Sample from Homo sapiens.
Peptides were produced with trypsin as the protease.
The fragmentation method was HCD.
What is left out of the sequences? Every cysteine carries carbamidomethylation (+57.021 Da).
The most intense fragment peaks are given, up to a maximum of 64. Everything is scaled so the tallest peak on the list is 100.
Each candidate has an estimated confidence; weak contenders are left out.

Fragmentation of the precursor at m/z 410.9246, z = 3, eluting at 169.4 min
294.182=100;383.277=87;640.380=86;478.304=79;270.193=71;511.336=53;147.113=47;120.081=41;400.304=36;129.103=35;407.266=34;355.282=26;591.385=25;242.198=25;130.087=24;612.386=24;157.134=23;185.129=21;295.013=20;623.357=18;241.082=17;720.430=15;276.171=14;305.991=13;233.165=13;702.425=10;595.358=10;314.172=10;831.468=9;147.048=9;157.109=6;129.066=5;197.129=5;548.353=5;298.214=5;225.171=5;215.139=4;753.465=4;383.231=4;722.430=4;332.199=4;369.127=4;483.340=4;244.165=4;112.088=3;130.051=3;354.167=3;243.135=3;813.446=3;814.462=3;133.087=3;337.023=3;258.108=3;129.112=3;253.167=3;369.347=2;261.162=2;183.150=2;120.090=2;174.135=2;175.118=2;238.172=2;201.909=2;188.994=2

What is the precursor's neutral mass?
Neutral mass = 3 × (m/z − 1.00728) = 1229.752 Da.

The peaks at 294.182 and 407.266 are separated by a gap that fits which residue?
The separation is 113.084, consistent with leucine or isoleucine (L/I) at residue mass 113.084.

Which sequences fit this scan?
1. RIIQELAIFK - 0.99

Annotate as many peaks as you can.
147.113 (y1); 294.182 (y2); 407.266 (y3); 478.304 (y4); 591.385 (y5); 720.430 (y6); 270.193 (b2); 383.277 (b3); 511.336 (b4); 640.380 (b5); 753.465 (b6); 129.103 (y1-H2O); 130.087 (y1-NH3); 276.171 (y2-H2O); 702.425 (y6-H2O); 831.468 (y7-NH3); 253.167 (b2-NH3); 623.357 (b5-NH3); 129.112 (a1); 242.198 (a2); 355.282 (a3); 483.340 (a4); 612.386 (a5); 157.134 (LA-CO internal); 185.129 (LA internal); 215.139 (EL-CO internal); 233.165 (IF-CO internal); 243.135 (EL internal); 258.108 (QE internal); 261.162 (IF internal); 298.214 (LAI internal); 314.172 (ELA internal); 332.199 (AIF internal); 112.088 (imm R-NH3); 120.081 (imm F)

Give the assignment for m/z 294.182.
m/z 294.182 represents y2, namely the last 2 residues (FK), charge 1+.

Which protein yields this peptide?
Sacsin (SACS, Q9NZJ4), residues 919 to 928.

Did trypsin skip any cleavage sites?
Cleavage was missed after R1, for a total of 1.